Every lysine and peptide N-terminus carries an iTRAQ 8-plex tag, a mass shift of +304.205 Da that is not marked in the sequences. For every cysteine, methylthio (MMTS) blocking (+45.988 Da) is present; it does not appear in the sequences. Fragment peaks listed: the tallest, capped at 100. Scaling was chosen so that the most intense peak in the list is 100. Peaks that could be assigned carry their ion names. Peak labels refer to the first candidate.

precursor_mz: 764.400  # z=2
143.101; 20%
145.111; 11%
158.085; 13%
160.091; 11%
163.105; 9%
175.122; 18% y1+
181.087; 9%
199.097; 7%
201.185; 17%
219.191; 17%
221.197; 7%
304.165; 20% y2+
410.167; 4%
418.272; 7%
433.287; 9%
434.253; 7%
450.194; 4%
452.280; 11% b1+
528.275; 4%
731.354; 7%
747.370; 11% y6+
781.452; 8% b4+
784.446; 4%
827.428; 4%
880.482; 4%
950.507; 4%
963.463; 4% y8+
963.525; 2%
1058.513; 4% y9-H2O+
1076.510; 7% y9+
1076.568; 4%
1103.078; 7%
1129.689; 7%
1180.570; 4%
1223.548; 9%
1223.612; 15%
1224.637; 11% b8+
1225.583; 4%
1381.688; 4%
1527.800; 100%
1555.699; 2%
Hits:
* FITDNTVEER	0.90
Mods: only the fixed ones
Chemical formula: C59[13C]7H106N17[15N]O23
Theoretical neutral mass: 1526.7883 Da
Matched intensity: 22%
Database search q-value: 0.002
Observed mass: 1526.785 Da

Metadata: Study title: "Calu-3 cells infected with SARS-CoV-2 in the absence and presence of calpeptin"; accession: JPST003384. The specimen is from Homo sapiens. Sample details: strain: Calu-3; material: cells. Proteins were digested with trypsin. Spectra from TripleTOF 5600.